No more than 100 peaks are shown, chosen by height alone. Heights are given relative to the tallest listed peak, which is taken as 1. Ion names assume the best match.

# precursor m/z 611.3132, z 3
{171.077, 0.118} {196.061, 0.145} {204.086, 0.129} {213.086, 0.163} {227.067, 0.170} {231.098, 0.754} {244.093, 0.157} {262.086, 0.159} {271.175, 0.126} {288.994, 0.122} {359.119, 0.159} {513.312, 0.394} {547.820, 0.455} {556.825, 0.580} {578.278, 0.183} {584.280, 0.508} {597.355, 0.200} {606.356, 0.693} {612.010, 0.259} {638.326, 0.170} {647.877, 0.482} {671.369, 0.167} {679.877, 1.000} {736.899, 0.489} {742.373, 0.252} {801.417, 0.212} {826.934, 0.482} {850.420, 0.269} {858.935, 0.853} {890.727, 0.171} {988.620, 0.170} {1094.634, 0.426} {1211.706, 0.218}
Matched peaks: 213.086 y2-18 | 231.098 y2 | 244.093 internal NE | 262.086 internal M(+15.99)N | 359.119 internal NED | 513.312 b9^2+ | 547.820 b10-18^2+ | 556.825 b10^2+ | 597.355 b11-18^2+ | 606.356 b11^2+ | 671.369 b12-17^2+ | 679.877 b12^2+ | 736.899 b13^2+ | 801.417 b14^2+ | 850.420 b15-17^2+ | 858.935 b15^2+ | 1094.634 b10-18 | 1211.706 b11
Ranked matches:
1. KKTLRTPEASVM(+15.99)NEDP	90%
Modifications: oxidation on M12; Bond coverage: 7 of 15; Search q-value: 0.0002; Organism: Mus musculus; Neutral mass: 1830.918 Da; Residues the ladder does not order: K1-A9

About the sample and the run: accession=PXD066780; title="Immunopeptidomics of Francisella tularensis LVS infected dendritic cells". The peptides under study were measured in the absence of a protease digestion step. Which instrument? Q Exactive.